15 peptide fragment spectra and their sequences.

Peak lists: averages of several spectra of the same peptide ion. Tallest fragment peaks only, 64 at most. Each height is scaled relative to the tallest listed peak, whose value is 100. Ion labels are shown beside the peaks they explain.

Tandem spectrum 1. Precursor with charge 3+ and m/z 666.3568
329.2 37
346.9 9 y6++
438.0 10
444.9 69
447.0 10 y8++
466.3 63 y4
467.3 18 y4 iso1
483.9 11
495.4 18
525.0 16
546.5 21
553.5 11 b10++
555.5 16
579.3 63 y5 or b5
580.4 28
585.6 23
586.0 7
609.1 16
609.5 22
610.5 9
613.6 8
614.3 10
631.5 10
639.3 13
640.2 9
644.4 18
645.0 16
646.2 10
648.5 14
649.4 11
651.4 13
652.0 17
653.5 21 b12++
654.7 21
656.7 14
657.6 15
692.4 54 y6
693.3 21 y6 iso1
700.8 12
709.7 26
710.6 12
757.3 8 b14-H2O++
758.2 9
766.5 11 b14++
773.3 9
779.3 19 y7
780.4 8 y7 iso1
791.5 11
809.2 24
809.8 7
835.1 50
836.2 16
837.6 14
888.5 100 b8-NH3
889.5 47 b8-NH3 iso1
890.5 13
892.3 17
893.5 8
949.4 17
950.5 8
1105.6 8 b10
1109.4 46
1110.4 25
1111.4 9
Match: EQSPHVVQSIISLIMGMK (high, 90%)
Monoisotopic mass: 1996.0486 Da

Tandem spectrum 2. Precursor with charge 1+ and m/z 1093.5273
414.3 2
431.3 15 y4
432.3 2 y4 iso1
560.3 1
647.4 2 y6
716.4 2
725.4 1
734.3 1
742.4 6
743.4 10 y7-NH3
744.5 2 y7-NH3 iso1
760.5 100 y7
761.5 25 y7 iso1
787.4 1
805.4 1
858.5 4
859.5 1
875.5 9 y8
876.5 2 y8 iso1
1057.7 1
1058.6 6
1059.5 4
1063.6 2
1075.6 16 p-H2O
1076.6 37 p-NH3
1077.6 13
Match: FADLSEAANR (very high, 99%)
Monoisotopic mass: 1092.5200 Da

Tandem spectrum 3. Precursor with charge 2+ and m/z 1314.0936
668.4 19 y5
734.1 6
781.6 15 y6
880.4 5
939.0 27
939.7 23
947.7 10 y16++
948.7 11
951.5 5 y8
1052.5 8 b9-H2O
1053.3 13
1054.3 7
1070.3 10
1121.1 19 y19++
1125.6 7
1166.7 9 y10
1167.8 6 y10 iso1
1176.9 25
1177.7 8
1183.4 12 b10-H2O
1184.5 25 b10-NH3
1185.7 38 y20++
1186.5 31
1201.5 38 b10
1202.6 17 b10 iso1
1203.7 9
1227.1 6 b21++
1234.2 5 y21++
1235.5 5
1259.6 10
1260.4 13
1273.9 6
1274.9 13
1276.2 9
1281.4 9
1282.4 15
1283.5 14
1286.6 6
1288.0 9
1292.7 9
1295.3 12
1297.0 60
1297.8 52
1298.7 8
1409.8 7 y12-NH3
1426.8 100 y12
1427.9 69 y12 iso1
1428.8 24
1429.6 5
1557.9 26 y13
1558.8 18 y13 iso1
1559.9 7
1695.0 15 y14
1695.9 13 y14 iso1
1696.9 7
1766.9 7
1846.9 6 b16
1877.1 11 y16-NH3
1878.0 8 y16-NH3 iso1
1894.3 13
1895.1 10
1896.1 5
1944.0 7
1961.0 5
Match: C[+57.0215]PEMTDQAHMPYTNAVIHEVQR (very high, 99%)
Monoisotopic mass: 2626.1727 Da

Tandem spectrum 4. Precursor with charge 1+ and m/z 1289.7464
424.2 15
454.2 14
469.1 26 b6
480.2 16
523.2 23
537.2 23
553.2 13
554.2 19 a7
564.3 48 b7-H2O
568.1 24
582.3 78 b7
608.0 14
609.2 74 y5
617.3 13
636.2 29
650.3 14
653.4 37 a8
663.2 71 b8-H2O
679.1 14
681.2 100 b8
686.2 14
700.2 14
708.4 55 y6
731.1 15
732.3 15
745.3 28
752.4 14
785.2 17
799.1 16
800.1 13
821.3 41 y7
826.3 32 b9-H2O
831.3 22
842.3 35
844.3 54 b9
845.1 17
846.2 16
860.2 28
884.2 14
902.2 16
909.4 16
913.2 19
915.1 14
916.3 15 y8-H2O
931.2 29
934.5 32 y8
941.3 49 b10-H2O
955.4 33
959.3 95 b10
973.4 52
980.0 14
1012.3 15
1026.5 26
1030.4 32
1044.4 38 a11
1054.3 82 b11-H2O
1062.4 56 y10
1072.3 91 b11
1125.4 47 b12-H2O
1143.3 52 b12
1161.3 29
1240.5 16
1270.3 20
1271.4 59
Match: GAVGALLVYDIAK (very high, 99%)
Monoisotopic mass: 1288.7391 Da

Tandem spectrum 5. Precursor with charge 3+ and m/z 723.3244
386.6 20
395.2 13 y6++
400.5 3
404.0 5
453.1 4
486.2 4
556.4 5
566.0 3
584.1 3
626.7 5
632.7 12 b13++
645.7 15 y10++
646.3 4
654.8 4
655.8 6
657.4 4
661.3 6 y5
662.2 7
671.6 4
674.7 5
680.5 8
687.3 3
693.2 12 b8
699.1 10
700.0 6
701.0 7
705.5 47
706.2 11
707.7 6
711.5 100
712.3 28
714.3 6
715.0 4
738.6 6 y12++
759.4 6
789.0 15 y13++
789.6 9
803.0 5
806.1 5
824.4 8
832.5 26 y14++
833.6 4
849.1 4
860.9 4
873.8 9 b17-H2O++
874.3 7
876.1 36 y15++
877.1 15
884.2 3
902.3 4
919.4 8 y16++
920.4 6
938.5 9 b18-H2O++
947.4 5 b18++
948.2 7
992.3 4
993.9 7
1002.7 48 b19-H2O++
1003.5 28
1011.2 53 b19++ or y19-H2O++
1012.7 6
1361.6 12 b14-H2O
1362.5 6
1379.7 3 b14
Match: EGSGSSSTGEQKEDQKEEKQ (very high, 99%)
Monoisotopic mass: 2166.9513 Da

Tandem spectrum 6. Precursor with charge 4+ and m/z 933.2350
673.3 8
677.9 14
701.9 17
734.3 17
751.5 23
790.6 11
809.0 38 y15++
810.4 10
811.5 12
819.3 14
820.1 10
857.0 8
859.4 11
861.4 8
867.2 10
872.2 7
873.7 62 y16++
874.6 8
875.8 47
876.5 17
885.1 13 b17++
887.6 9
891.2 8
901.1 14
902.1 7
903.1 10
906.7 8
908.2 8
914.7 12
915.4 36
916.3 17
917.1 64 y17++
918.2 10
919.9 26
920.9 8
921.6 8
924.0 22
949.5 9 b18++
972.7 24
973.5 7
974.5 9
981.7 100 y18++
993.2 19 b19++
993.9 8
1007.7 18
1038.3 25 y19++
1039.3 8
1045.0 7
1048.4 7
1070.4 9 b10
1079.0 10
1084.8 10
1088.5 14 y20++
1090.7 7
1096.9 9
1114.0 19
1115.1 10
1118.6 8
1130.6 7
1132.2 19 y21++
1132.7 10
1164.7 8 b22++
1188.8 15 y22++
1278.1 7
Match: EVLTGNDEVIGQVLSTLESEDVPYTAALTAVRPSR (high, 90%)
Monoisotopic mass: 3728.9109 Da

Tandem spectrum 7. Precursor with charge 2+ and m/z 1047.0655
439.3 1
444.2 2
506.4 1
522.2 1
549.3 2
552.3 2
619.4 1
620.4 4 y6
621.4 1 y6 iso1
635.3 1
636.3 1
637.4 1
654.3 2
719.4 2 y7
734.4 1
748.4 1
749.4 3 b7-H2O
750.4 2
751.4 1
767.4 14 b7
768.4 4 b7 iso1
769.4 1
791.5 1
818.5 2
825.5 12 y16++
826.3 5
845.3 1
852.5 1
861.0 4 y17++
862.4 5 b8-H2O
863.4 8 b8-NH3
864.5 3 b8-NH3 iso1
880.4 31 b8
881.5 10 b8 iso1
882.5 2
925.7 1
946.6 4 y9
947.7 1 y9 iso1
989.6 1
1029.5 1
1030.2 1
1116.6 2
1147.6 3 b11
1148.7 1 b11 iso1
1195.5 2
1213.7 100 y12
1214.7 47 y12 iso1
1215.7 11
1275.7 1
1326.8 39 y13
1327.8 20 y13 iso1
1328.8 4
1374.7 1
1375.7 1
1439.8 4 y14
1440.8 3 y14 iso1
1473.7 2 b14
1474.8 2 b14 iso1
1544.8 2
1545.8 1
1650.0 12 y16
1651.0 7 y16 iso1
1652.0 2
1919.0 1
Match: DQEAPLIIPGLQVVASDATR (very high, 99%)
Monoisotopic mass: 2092.1164 Da

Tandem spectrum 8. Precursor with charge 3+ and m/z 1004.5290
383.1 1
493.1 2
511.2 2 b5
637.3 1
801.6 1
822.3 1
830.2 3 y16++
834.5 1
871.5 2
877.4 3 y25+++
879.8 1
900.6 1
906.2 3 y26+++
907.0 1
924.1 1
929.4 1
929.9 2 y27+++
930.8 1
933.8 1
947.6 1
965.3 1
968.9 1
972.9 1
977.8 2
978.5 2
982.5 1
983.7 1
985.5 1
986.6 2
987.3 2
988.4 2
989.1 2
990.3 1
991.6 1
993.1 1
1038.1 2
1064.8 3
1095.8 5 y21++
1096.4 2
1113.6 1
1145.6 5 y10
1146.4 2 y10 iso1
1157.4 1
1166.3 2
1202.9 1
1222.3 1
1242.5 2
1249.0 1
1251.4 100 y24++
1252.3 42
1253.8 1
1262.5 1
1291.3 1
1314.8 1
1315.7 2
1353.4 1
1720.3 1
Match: E[-18.0106]LASQPDVDGFLVGGASLKPEFVDIINAK (high, 90%)
Monoisotopic mass: 3010.5652 Da

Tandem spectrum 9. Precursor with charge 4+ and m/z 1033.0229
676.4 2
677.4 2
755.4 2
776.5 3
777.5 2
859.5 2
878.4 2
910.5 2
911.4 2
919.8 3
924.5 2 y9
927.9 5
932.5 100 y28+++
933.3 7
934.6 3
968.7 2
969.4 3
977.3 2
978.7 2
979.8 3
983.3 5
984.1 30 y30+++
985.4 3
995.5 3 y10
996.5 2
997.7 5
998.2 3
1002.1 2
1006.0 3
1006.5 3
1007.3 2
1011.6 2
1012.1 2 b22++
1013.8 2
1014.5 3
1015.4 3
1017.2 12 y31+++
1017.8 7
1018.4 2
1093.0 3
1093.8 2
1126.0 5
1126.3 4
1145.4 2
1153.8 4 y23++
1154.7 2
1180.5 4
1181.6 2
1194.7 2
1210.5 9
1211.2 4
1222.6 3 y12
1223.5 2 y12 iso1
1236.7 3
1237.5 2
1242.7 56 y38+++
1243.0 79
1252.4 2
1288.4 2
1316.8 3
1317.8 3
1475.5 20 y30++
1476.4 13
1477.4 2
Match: EAGFPPGVVNIVPGYGPTAGAAISSHMDVDKVAFTGSTQVGK (high, 90%)
Monoisotopic mass: 4128.0626 Da

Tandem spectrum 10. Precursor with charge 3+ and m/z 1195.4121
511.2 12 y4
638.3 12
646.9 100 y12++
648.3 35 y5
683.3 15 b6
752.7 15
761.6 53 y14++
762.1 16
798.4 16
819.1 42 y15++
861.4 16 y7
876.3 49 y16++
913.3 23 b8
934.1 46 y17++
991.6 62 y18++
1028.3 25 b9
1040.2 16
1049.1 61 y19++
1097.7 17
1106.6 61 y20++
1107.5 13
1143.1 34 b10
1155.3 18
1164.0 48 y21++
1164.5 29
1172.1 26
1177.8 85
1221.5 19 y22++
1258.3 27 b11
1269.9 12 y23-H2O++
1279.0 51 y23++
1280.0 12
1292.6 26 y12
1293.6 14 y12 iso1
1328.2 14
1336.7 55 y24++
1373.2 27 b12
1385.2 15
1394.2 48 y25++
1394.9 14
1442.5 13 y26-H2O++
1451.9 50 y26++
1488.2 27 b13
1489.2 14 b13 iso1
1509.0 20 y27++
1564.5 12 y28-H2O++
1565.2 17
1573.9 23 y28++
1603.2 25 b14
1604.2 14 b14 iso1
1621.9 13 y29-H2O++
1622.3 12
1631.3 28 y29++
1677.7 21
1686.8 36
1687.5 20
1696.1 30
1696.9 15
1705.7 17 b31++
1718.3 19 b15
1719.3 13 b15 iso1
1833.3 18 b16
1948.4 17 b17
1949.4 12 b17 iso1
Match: GHEDEDDDDDDDDDDDDDNDGGSTENVHQAHR (very high, 99%)
Monoisotopic mass: 3583.2144 Da

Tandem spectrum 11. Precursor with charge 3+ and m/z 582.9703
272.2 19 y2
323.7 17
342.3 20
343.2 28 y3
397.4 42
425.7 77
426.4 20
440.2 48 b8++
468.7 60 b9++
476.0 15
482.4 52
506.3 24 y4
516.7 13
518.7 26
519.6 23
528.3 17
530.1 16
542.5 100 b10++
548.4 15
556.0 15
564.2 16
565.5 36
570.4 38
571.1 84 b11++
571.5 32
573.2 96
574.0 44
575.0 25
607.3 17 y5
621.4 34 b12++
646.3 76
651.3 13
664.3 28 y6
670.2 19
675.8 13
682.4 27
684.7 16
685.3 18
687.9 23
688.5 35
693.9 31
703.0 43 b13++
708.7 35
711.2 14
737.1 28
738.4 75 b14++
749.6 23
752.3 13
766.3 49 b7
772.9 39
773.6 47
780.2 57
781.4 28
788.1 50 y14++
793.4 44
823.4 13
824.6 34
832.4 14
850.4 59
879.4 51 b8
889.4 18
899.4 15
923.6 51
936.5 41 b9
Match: DGHFIPVLGFGTYAPR (very high, 99%)
Monoisotopic mass: 1745.8889 Da

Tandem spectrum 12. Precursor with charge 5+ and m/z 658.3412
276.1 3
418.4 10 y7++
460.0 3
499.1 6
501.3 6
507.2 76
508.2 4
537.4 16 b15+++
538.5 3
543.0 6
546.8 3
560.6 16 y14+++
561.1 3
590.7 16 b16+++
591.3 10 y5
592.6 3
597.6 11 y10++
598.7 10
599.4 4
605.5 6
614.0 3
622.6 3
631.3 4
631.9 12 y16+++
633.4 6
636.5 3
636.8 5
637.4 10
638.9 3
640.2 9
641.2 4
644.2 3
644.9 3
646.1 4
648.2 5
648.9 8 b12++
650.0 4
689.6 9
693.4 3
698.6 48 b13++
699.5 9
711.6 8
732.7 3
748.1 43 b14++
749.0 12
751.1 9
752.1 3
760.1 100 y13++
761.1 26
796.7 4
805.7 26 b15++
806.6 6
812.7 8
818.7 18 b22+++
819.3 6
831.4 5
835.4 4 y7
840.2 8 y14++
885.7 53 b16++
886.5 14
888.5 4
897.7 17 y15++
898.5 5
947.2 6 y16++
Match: GLKDNFAHVQVSVVDC[+57.0215]PDLTKEPFTFPVK (high, 90%)
Monoisotopic mass: 3286.6696 Da

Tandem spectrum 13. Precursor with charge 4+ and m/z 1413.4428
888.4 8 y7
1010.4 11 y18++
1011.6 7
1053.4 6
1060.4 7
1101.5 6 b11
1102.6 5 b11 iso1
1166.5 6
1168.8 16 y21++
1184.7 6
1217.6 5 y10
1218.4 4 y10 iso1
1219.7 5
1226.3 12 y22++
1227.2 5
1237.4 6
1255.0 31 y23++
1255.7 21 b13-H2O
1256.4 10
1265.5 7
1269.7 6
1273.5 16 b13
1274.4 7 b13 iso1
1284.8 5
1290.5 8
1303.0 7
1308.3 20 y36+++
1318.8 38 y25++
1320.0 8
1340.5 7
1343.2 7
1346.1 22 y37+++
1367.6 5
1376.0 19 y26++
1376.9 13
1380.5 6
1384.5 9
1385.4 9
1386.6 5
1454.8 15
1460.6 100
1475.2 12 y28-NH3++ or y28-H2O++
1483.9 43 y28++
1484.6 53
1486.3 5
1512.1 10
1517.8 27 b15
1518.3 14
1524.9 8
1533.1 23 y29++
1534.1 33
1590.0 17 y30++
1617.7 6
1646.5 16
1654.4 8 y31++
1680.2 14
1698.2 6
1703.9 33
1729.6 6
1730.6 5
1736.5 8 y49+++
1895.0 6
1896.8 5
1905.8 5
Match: DDTIVATGNDVTAFPVLDQNQEEIVDTNGAGDAFVGGFLSQLVSNKPLTEC[+57.0215]IR (high, 90%)
Monoisotopic mass: 5649.7421 Da

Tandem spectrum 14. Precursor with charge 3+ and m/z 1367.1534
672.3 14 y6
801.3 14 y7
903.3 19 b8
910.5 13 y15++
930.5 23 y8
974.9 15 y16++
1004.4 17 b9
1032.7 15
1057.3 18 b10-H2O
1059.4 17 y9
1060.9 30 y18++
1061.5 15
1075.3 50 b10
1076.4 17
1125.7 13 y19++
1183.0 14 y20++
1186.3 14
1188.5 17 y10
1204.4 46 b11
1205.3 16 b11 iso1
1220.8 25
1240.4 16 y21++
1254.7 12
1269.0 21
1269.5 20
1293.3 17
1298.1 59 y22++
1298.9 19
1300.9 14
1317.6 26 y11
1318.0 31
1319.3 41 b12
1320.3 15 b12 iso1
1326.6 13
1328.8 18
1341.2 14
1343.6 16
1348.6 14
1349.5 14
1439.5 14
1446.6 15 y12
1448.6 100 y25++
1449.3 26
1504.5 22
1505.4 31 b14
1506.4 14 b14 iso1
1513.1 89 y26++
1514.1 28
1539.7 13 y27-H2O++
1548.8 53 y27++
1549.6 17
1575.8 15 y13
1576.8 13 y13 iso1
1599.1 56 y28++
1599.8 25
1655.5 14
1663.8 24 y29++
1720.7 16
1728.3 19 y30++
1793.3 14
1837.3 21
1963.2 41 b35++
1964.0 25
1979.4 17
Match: GAEEEEEETAEDGEDDDEGDEEDEEEEEEEDEGPVR (very high, 99%)
Monoisotopic mass: 4098.4385 Da

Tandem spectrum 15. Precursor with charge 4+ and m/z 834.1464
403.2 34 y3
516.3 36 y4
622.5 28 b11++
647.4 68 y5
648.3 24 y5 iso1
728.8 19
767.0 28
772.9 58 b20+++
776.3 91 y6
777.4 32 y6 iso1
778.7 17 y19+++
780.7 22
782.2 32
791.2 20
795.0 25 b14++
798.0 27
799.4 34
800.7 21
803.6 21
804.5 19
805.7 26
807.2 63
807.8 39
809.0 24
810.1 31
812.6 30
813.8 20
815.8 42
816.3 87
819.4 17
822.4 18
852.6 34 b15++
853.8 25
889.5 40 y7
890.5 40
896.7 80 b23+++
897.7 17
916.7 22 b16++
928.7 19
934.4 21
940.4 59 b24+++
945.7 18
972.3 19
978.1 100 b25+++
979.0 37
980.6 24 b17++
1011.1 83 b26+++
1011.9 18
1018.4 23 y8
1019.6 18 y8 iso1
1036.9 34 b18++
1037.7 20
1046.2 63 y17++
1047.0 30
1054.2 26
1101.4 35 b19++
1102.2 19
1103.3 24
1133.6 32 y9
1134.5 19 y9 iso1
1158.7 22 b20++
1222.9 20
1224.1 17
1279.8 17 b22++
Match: DAGEKDKEQELSEEDKQLQDELEMLVER (very high, 99%)
Monoisotopic mass: 3332.5566 Da

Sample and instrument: Sampled organism(s): Rattus norvegicus. The fragments were produced by CID. Fragment tolerance: 0.5 m/z.